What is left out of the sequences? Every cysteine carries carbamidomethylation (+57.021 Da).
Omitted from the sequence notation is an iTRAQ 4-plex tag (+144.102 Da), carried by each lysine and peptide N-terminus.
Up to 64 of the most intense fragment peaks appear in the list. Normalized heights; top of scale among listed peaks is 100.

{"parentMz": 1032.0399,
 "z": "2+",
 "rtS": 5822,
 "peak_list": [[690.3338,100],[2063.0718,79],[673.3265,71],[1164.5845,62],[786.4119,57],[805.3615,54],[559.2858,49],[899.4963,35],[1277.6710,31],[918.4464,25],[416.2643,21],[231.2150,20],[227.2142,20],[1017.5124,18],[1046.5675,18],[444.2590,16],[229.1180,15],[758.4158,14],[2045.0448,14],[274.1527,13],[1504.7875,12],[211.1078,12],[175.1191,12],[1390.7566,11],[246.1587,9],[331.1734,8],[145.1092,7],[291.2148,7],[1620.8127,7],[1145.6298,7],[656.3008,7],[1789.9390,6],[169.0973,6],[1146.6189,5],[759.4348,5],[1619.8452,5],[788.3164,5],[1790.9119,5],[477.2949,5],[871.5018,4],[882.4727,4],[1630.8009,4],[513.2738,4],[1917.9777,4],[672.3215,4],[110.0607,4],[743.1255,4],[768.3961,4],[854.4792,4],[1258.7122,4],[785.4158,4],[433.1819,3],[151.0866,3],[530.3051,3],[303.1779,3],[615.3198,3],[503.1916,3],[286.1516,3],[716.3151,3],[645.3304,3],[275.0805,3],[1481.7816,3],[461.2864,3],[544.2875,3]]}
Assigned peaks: y1 +R (175.12) | y2 +Q (303.18) | y3 +L (416.26) | y4 +N (530.31) | y5 +C (690.33) | y6 +N[+0.9840] (805.36) | y7 +I (918.45) | y8 +V (1017.51) | y9 +F (1164.58) | y10 +I (1277.67) | y11 +L (1390.76) | y12 +N (1504.79) | y15 +GLD (1789.94) | b1 +E (274.15) | b2 +G (331.17) | b3 +L (444.26) | b4 +D (559.29) | b5 +N (673.33) | b6 +L (786.41) | b7 +I (899.50) | b8 +F (1046.57) | b9 +V (1145.63) | b10 +I (1258.71) | y2-NH3 (286.15) | y4-NH3 (513.27) | b5-NH3 (656.30) | b6-H2O (768.40) | b7-NH3 (882.47) | b13-NH3 (1630.80) | a1 (246.16) | a5 (645.33) | a6 (758.42) | a7 (871.50) | p (2063.07) | internal LD (229.12) | internal CN (275.08) | internal IN[+0.9840]CN (503.19) | intact tag (145.11)
Best match: EGLDNLIFVIN[+0.9840]CNLQR
Confidence in the match: 0.99
Chemical formula: C87[13C]3H147N24[15N]O28S | Theoretical neutral mass: 2062.0639 Da | Mass error: +0.6 ppm | Protein: Pyruvate dehydrogenase E1 component (aceE, A0A1D3IEW3) | Order not shown by the fragments: none

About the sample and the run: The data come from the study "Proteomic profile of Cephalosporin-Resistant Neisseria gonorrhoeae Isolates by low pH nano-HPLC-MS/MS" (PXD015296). Derived from Neisseria gonorrhoeae. The sample: material: cells; medium: GC agar; time: 20 h growth; extract: whole-cell lysate, tryptic peptides; itraq channels: reference strain ATCC 49226 (114) and three cephalosporin-resistant clinical isolates (115, 116, 117). Proteolysis was carried out with trypsin. Measurements were performed with Q Exactive as the instrument.